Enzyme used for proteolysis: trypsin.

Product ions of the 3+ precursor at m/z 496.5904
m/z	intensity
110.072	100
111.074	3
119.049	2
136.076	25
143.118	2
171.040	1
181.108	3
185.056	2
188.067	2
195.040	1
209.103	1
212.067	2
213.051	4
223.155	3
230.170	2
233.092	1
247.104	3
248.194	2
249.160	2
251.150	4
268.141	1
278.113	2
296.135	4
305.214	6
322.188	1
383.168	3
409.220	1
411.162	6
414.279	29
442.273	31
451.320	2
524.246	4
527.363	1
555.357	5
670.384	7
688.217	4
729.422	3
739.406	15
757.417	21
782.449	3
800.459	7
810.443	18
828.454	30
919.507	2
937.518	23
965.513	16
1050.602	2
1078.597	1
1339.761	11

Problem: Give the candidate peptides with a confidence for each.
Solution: [+304.2071]-HIDSAHLYNN - near certain, 99%

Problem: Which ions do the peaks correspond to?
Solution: y2+ 247.104, b1+ 442.273, b2+ 555.357, b3+ 670.384, b4+ 757.417, b5+ 828.454, b6+ 965.513, b7+ 1078.597, b4-H2O+ 739.406, b5-H2O+ 810.443, a1+ 414.279, a2+ 527.363, a4+ 729.422, a5+ 800.459, a6+ 937.518, a7+ 1050.602, int AH-CO 181.108, int AH 209.103, int HL-CO 223.155, int HL 251.150, int YN 278.113, int SAH 296.135, int AHL 322.188, int SAHL 409.220, int DSAH 411.162, H immonium 110.072, Y immonium 136.076, intact tag 305.214, H immonium M+1 111.074

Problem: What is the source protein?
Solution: Aldo-keto reductase family 1 member C1 (AKR1C1, Q04828), residues 48 to 57; number of other genes with the same peptide: 1.

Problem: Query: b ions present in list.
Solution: b1, b2, b3, b4, b5, b6 and b7.

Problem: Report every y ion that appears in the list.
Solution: y2.